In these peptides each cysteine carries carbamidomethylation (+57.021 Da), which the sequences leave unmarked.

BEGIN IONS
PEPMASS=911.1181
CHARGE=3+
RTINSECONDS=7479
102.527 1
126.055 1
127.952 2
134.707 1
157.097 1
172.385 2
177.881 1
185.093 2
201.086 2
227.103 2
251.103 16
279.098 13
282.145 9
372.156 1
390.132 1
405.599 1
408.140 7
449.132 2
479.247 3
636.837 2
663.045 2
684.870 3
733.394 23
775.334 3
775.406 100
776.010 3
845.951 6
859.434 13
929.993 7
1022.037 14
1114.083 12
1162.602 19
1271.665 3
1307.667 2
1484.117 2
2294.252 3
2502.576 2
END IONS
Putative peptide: DYEPPSPSPAPGAPPPPPQRN(deam)ASYLK - 55%; else DYEPPSPSPAPGAPPPPPQ(deam)RNASYLK - 35%
Positional isomers that this scan does not fully resolve.
What each peak is, assuming the first: y23³⁺ at 775.406, y13²⁺ at 733.394, y23²⁺ at 1162.602, a2 at 251.103, y20²⁺ at 1022.037, b2 at 279.098, y22²⁺ at 1114.083, int(PPS) at 282.145, b3 at 408.140, y18²⁺ at 929.993, y16²⁺ at 845.951, y11 at 1271.665, y12²⁺ at 684.870, int(PS) at 185.093, int(EP) at 227.103, b3-H2O at 390.132, int(PS-CO) at 157.097

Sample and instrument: organism=Homo sapiens. Sample details: material: cells; strain: 143B.TK- and its rho0 derivative (mixed); method: SILAC labelling, Q Exactive; silac mix: rho0 cells versus parental 143B.TK- cells. Peptides were generated by digestion with trypsin. Fragmentation | HCD.